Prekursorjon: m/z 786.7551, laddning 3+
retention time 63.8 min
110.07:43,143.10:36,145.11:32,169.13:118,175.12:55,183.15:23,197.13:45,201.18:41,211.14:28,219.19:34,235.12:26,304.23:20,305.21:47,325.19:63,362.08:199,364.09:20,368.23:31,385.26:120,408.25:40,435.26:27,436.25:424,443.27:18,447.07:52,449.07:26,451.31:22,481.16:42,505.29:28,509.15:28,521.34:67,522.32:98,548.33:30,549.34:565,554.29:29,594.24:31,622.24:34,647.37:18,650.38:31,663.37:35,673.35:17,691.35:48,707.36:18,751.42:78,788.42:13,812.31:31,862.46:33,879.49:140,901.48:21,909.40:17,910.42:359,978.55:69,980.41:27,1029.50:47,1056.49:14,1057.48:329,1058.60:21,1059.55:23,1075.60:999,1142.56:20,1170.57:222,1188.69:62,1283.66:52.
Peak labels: 175.12 [y1] | 385.26 [y3] | 522.32 [y4] | 650.38 [y5] | 751.42 [y6] | 879.49 [y7] | 978.55 [y8] | 1075.60 [y9] | 1188.69 [y10] | 436.25 [b1] | 549.34 [b2] | 910.42 [b5] | 1057.48 [b6] | 1170.57 [b7] | 1283.66 [b8] | 368.23 [y3-NH3] | 505.29 [y4-NH3] | 862.46 [y7-NH3] | 408.25 [a1] | 521.34 [a2] | 169.13 [int(PV-CO)] | 183.15 [int(IP-CO)] | 197.13 [int(PV)] | 211.14 [int(IP)] | 235.12 [int(HP)] | 325.19 [int(PVQ)] | 362.08 [int(PC(+45.99)D)] | 509.15 [int(PC(+45.99)DF)] | 554.29 [int(PVQTQ)] | 622.24 [int(PC(+45.99)DFL)] | 691.35 [int(PVQTQH)] | 110.07 [imm. H] | 305.21 [whole tag]
Interpretation: (+304.21)-MIPC(+45.99)DFLIPVQTQHPIR
Confidence: 0.99
Modified residues: an iTRAQ 8-plex tag on the N-terminus and methylthio (MMTS) blocking on C4
Mass error: +3.0 ppm
Bonds covered: 13 of 16
Protein match: Glucose-6-phosphate isomerase (GPI, P06744)
Position in protein: 401-417
Measured neutral mass: 2357.243 Da
Stretches of unproven order: P3-D5, P15-I16

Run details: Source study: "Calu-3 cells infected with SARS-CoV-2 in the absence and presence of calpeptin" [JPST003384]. The material is from Homo sapiens. Sample conditions: strain: Calu-3; material: cells. Protein cleavage by trypsin. Acquisition was done on TripleTOF 5600.